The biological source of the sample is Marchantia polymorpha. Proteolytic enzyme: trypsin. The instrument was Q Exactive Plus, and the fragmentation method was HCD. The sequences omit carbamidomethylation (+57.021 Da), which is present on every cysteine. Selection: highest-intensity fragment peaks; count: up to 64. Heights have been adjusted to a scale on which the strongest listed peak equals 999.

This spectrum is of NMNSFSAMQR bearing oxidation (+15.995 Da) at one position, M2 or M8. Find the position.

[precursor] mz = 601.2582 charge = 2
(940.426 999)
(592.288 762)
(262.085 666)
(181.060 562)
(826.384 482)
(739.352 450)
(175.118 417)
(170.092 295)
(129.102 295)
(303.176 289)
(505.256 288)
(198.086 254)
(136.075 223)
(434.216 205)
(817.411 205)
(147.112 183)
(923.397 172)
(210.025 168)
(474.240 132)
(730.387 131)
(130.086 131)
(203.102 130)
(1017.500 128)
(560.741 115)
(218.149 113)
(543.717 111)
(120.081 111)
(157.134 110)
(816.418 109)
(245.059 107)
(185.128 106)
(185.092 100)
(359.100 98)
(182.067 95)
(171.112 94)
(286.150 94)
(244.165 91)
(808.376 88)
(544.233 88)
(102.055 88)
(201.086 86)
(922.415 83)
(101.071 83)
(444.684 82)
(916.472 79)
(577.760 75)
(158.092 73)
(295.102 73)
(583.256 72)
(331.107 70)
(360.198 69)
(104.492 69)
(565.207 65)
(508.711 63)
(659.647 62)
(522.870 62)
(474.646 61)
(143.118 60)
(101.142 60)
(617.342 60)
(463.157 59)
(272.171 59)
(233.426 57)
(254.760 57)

The ions b2 at 262.085, y5 at 592.288 and y8 at 940.426 fit M2 and not M8. The position is M2, as in NM(+15.99)NSFSAMQR.

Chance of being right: 99%
Annotation:
940.426 → y8
592.288 → y5
262.085 → b2
826.384 → y7
739.352 → y6
175.118 → y1
303.176 → y2
505.256 → y4
198.086 → b2-CH4SO
434.216 → y3
923.397 → y8-NH3
120.081 → imm. F
245.059 → b2-NH3
359.100 → b3-NH3
286.150 → y2-NH3
808.376 → y7-H2O
544.233 → y9++
922.415 → y8-H2O
101.071 → imm. Q
158.092 → y1-NH3
463.157 → b4